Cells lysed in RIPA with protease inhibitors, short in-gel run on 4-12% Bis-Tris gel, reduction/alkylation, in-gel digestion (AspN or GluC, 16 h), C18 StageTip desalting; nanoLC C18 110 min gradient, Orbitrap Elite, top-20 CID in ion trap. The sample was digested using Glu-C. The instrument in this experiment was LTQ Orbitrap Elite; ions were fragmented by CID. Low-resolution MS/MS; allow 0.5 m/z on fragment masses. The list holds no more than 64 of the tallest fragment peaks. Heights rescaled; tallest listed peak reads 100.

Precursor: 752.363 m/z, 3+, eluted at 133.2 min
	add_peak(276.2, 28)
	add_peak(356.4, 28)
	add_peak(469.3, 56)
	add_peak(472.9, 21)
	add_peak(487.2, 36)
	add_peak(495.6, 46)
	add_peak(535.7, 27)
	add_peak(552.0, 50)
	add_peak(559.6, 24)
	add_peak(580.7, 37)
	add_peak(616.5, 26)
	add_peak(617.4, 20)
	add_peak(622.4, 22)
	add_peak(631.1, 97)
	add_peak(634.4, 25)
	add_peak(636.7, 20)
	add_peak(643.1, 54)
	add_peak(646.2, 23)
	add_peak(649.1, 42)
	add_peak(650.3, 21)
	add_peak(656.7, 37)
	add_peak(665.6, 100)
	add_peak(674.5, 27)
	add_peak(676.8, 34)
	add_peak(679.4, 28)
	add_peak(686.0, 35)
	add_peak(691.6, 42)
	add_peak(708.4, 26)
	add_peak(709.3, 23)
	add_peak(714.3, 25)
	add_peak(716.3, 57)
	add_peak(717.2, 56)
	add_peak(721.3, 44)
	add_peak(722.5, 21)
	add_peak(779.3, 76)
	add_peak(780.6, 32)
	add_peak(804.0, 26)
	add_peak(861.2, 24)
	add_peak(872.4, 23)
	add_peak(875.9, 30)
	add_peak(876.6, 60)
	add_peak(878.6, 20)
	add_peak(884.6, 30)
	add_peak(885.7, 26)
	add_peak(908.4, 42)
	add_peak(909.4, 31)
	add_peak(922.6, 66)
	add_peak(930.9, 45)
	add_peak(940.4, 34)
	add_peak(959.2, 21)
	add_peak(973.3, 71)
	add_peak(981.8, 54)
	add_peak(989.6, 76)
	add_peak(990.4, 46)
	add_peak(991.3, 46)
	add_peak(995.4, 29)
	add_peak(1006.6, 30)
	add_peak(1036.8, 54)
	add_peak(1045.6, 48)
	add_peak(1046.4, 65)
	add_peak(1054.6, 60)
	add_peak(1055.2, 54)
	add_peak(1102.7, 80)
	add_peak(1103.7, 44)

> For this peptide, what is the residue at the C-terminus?
E = glutamate.

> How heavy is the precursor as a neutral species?
2254.067 Da [(m/z − 1.00728) × 3].

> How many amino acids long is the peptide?
It contains 20 residues.

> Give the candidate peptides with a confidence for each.
(ac)-MLSIFKNLLGTSEEDGTTQE
ID confidence: 99%

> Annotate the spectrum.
[(276.2, "y2+"), (487.2, "b4+"), (552.0, "b9++"), (580.7, "b10++"), (631.1, "b11++"), (634.4, "b5+"), (674.5, "b12++"), (779.3, "y7+"), (861.2, "b15++"), (875.9, "y16-H2O++"), (876.6, "b7+"), (908.4, "y8+"), (909.4, "y8+ iso1"), (940.4, "b17++"), (989.6, "b8+"), (990.4, "b8+ iso1"), (995.4, "y9+"), (1054.6, "b19++"), (1102.7, "b9+"), (1103.7, "b9+ iso1")]